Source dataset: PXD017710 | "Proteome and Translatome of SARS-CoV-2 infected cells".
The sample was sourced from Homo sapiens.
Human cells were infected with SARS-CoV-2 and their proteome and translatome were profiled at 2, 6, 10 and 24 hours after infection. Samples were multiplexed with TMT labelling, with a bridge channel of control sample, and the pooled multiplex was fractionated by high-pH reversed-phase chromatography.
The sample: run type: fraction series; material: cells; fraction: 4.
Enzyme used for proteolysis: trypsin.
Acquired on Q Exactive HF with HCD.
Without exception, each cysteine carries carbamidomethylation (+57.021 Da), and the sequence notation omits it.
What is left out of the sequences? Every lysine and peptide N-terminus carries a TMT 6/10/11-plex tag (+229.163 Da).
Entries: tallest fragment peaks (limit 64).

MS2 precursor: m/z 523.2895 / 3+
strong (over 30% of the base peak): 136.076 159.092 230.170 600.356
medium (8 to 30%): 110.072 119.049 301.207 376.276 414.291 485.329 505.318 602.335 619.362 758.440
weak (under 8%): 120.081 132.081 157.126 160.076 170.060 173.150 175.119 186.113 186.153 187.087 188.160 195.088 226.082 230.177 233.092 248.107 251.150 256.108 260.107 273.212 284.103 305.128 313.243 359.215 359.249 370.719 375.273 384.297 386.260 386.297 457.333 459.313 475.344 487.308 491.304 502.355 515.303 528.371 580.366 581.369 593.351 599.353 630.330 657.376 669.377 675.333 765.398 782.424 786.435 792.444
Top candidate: AIADWYNEK
Chance of being right: 99%
Mods: only the fixed ones
Formula: C67[13C]8H112N14[15N]2O20
Theoretical neutral mass: 1566.8448 Da
Precursor error: +1.2 ppm
Bond coverage: 8 of 8
Neutral mass: 1566.847 Da
Order not shown by the fragments: none
Labelled peaks: 376.276 = y1, 505.318 = y2, 619.362 = y3, 782.424 = y4, 301.207 = b1, 414.291 = b2, 485.329 = b3, 600.356 = b4, 786.435 = b5, 359.249 = y1-NH3, 487.308 = y2-H2O, 602.335 = y3-NH3, 765.398 = y4-NH3, 273.212 = a1, 386.297 = a2, 457.333 = a3, 758.440 = a5, 136.076 = immonium Y, 159.092 = immonium W, 230.170 = cleaved tag